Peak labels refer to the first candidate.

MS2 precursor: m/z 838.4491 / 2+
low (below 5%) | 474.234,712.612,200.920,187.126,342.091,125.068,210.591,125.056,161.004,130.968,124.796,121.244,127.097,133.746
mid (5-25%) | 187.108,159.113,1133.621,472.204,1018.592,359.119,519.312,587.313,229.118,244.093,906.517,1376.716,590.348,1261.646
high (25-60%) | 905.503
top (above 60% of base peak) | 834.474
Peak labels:
* 159.11 = a2
* 187.11 = b2
* 229.12 = ID internal
* 244.09 = DQ internal
* 359.12 = DQD internal
* 472.20 = IDQD internal
* 474.23 = PFATG internal
* 519.31 = y5
* 590.35 = y6
* 834.47 = y8
* 905.50 = y9
* 1018.59 = y10
* 1133.62 = y11
* 1376.72 = y13
Proposed peptides: {"SVIDQDLAPFATGITK": "99%"}
Modifications: none | Mass error: +0.5 ppm | Intensity explained: 82% | Bond coverage: 8 of 15 | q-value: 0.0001 | Observed mass: 1674.884 Da | Order not fixed by the main ion series: S1-V2, D4-Q5, P9-F10, T12-K16

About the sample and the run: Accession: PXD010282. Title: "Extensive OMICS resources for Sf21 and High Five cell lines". Species in the dataset: Spodoptera frugiperda and Trichoplusia ni. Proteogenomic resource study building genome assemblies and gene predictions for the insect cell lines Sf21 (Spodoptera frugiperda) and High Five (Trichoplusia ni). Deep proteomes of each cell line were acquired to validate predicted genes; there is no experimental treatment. Recorded for this sample: strain: High Five; material: cells; extract: tryptic peptides, high pH reversed-phase prefractionated; method: MaxQuant Andromeda peak list, HCD FTMS. Peptides were generated by digestion with trypsin. Multiply charged fragments may be listed at their singly charged m/z, since the data were charge-deconvoluted.